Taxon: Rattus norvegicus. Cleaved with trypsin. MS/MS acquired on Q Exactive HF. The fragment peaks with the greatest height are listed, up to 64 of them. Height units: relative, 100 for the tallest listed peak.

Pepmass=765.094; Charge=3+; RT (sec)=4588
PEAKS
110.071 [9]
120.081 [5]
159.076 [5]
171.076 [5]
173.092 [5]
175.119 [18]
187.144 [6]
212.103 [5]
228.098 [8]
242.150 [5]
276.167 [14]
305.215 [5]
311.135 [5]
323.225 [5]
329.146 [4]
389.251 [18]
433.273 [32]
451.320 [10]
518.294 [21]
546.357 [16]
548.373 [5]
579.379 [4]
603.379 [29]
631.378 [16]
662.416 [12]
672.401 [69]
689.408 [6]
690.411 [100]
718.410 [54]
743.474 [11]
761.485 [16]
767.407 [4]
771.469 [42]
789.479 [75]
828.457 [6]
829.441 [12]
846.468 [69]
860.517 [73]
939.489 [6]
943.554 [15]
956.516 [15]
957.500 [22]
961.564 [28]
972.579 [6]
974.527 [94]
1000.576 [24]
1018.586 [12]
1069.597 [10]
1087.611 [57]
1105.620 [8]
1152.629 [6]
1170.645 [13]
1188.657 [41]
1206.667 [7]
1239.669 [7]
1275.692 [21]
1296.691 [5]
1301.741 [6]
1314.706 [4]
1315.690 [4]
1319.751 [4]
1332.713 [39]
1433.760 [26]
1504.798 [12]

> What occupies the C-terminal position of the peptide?
Arginine [R].

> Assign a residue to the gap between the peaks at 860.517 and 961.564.
The observed gap, 101.047, agrees with the residue mass of threonine (T), 101.048.

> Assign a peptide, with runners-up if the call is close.
[TMTpro]-QLGSVATGSTLQQSLELTR
Reliability: 99%

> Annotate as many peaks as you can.
int(TG) 159.076
int(AT) 173.092
y_1 175.119
int(LQ) 242.150
y_2 276.167
whole tag 305.215
y_3 389.251
b_1 433.273
y_4 518.294
b_2 546.357
b_3 603.379
y_5 631.378
a_4 662.416
b_4-H2O 672.401
b_4 690.411
y_6 718.410
a_5 761.485
b_5-H2O 771.469
b_5 789.479
y_7-H2O 828.457
y_7-NH3 829.441
y_7 846.468
b_6 860.517
b_7-H2O 943.554
y_8-H2O 956.516
y_8-NH3 957.500
b_7 961.564
y_8 974.527
b_8-H2O 1000.576
b_8 1018.586
y_9-H2O 1069.597
y_9 1087.611
b_9 1105.620
y_10-H2O 1170.645
y_10 1188.657
b_10 1206.667
y_11 1275.692
b_11-H2O 1301.741
y_12-H2O 1314.706
y_12-NH3 1315.690
b_11 1319.751
y_12 1332.713
y_13 1433.760
y_14 1504.798